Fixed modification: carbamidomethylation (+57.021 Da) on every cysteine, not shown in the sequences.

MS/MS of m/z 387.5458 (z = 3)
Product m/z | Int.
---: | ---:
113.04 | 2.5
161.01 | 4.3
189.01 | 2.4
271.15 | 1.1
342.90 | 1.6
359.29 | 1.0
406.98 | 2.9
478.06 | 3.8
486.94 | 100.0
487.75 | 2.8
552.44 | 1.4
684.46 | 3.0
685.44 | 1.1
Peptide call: GMCKPDLLVK
ID confidence: 0.99
Modifications: only the fixed ones | Formula: C50H89N13O14S2 | Error: +5.4 ppm | Bonds covered: 4 of 9 | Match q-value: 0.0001 | Species: Arabidopsis thaliana | Stretches of unproven order: G1-M2, P5-L7, L8-K10
Explained peaks:
y3	359.29
y6	684.46
y7 2+	406.98
y8 2+	486.94
b2	189.01
y8-H2O 2+	478.06
a2	161.01
y6 iso1	685.44

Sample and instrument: Sample source (organism): Arabidopsis thaliana. Recorded for this sample: strain: Col-0; material: whole seedlings; genotype: overexpression of GFP-ΔMRF7 (lacking DUF593); treatment: GFP-Trap pull-down; time: 2 weeks; medium: half-strength MS agar; extract: GFP-Trap co-immunoprecipitate, in-gel trypsin digest. The enzyme used for digestion was trypsin. For these measurements the instrument was LTQ Orbitrap Velos and fragmentation was done by CID. Fragment m/z values are accurate only to about 0.5.